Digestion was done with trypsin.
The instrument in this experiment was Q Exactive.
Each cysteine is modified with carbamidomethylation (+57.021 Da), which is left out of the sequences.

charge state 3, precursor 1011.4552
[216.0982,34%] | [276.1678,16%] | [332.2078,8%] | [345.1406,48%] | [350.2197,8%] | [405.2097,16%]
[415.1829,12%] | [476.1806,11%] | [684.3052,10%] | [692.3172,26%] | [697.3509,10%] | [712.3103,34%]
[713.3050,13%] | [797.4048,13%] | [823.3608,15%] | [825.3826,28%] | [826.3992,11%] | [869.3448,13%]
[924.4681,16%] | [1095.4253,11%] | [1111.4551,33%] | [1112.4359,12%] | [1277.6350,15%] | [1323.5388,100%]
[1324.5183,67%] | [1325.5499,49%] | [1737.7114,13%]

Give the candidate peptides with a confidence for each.
SQEMVHLVNKEPSETPDQCMTADETR, confident

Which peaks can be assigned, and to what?
216.0982,b2
276.1678,y2
345.1406,b3
350.2197,internal VHL
405.2097,y3
415.1829,internal PSET
476.1806,b4
692.3172,y6
712.3103,b6
823.3608,y7
825.3826,b7
869.3448,y15++
924.4681,b8
1111.4551,y9
1277.6350,b11-H2O
1323.5388,y11
1737.7114,y15

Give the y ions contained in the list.
y2, y3, y6, y7, y9, y11 and y15.

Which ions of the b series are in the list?
b2, b3, b4, b6, b7 and b8.

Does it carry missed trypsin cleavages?
Yes, 1: after K10.

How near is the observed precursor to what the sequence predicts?
With a calculated m/z of 1011.4513, the error comes to +3.8 ppm.